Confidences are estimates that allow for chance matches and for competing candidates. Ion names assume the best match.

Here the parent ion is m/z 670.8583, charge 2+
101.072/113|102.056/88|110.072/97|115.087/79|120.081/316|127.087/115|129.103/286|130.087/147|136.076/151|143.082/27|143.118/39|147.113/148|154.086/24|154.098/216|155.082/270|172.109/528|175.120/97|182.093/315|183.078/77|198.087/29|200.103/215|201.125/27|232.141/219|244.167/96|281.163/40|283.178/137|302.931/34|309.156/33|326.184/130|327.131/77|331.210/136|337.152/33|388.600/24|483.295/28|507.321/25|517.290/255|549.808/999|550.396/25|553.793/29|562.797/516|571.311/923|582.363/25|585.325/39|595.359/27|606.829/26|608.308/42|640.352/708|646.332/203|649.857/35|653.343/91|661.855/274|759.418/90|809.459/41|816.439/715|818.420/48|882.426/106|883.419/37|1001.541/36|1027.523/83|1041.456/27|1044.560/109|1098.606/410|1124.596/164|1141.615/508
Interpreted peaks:
175.120  y1+ +R
232.141  y2+ +G
331.210  y3+ +V
517.290  y4+ +W
646.332  y5+ +E
759.418  y6+ +L
816.439  y7+ +G
1044.560  y9+ +GK[+43.0058]
1141.615  y10+ +P
571.311  y10++
606.829  y11++ +A
200.103  b2+ +QA
1124.596  y10-NH3+
562.797  y10-NH3++
182.093  b2-H2O+
183.078  b2-NH3+
337.152  b4-NH3+
101.072  a1+
172.109  a2+
661.855  precursor-H2O++
127.087  internal PG-CO
155.082  internal PG
326.184  internal PGK[+43.0058]
102.056  immonium E
Sequence: QAPGK[+43.0058]GLEWVGR (confident, 98%)
PTMs: carbamylation on K5
Theoretical neutral mass: 1339.6997 Da
Error: +1.8 ppm
Matched intensity: 56%
Order not fixed by the main ion series: G4-K5

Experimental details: Source species: Homo sapiens. Enzyme: trypsin. Fragmentation technique: HCD.